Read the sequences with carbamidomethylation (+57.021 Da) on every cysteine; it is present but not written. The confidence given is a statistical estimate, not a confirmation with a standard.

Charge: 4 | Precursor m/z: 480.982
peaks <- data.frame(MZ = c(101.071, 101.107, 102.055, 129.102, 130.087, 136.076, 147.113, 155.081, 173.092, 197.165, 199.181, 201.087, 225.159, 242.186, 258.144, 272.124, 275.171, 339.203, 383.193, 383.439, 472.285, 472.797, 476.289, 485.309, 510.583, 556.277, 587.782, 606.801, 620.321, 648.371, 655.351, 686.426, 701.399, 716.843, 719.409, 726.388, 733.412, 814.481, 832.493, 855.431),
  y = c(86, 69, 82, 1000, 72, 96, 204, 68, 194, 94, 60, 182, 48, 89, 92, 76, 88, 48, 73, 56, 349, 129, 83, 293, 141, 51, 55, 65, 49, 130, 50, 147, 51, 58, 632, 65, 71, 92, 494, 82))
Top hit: EYVPGYTGGAHKEEEVR - 0.90
Explained intensity: 10%
Backbone bonds with an ion: 4 of 16
Observed mass: 1919.899 Da
Order not shown by the fragments: E1-V3, G5-Y6, G8-R17
Peak annotations:
mz,ion
556.277,y(10)^2+
606.801,y(11)^2+
716.843,y(13)^2+
510.583,y(14)^3+
102.055,a(1)
101.107,K immonium
136.076,Y immonium
Likely interfering peptide: KLAYPIQK, 2+, precursor 480.80. Ions: y(1) 147.113, b(2) 242.186, y(2) 275.171, b(4) 476.289, y(4) 485.309, y(5) 648.371, b(6) 686.426, y(6) 719.409, b(7) 814.481, y(7) 832.493

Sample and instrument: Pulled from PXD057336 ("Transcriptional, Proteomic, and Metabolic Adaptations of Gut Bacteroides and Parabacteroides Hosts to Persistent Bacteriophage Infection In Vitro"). The protein sample was treated with trypsin for digestion. Peptides were fragmented with HCD and the spectra were recorded on Orbitrap Exploris 480.